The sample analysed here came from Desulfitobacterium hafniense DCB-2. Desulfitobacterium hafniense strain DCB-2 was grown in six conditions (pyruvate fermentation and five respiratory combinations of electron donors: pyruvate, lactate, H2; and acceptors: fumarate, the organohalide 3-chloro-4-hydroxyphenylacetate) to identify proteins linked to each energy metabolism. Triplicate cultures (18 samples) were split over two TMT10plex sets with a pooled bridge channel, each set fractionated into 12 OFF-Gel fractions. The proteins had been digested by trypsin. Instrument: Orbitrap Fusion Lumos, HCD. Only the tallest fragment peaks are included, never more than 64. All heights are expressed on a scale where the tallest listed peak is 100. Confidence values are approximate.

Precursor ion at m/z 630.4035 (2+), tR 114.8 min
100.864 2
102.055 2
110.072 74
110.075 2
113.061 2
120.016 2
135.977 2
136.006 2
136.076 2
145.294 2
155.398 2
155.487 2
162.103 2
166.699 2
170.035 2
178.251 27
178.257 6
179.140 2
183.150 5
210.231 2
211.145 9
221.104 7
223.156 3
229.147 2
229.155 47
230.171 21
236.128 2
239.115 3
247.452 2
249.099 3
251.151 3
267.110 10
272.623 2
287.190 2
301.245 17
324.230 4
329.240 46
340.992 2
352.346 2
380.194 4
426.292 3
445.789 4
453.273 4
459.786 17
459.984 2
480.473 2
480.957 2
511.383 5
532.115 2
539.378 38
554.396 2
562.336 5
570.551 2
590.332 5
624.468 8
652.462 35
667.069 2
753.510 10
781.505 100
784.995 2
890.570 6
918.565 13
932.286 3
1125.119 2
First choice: [TMT6plex]-VPLIEHLPL
Probability: 0.99
Mods: a TMT 6/10/11-plex tag on the N-terminus
Chemical formula: C58[13C]4H103N12[15N]O14
Monoisotopic mass: 1258.7852 Da
Share of listed intensity explained: 80%
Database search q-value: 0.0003
Protein: Radical SAM domain protein (Dhaf_4173, B8FTT9)
Location: 7-15
Protein's organism: Desulfitobacterium hafniense
Neutral mass: 1258.792 Da
Order taken from the database: P8-L9
Peak assignments:
102.055 → E immonium
110.072 → H immonium
211.145 → y2-H2O+
223.156 → int HL-CO
229.155 → y2+
230.171 → whole tag
239.115 → int EH-CO
249.099 → int EH-H2O
251.151 → int HL
267.110 → int EH
301.245 → a1+
324.230 → y3-H2O+
329.240 → b1+
380.194 → int IEH
426.292 → b2+
453.273 → int PLIE
459.786 → b6++
511.383 → a3+
539.378 → b3+
590.332 → y5-H2O+
624.468 → a4+
652.462 → b4+
753.510 → a5+
781.505 → b5+
890.570 → a6+
918.565 → b6+